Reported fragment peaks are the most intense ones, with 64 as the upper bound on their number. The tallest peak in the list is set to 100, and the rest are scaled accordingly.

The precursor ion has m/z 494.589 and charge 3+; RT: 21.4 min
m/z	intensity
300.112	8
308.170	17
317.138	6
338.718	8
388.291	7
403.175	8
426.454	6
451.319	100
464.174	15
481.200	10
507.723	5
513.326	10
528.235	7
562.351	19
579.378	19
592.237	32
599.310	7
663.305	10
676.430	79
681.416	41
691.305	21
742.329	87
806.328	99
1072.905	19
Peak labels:
451.319,y1 +K[+304.2071]
579.378,y2 +Q
676.430,y3 +P
338.718,y3++
317.138,b2 +C[+57.0215]R
464.174,b3 +M[+15.9949]
592.237,b4 +Q
691.305,b5 +V
806.328,b6 +D
562.351,y2-NH3
300.112,b2-NH3
528.235,b4-CH4SO
742.329,b6-CH4SO
663.305,a5
Hits:
* C[+57.0215]RM[+15.9949]QVDPQK[+304.2071] (confidence 99%)
PTMs: carbamidomethylation on C1, oxidation on M3 and a TMTpro tag on K9 | Chemical formula: C54[13C]7H105N17[15N]2O19S2 | Calculated mass: 1480.7451 Da | Intensity explained: 80% | Bond coverage: 7 of 8 | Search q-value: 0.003 | Protein: Solute carrier family 25 member 3 (SLC25A3, Q00325) | Protein's organism: Homo sapiens | Order not fixed by the main ion series: C1-R2

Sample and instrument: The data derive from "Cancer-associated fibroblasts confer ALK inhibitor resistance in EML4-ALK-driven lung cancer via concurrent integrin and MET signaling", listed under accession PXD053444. The biological source of the sample is Homo sapiens. Sample details: run type: fraction series; extract: whole proteome (no phospho-enrichment); tmt channels: vehicle (DMSO) or ALK inhibitor (AL1), monoculture or coculture with fibroblasts, 4 replicates each; fraction: 03. Peptides were produced with trypsin as the protease. MS/MS acquired on Q Exactive.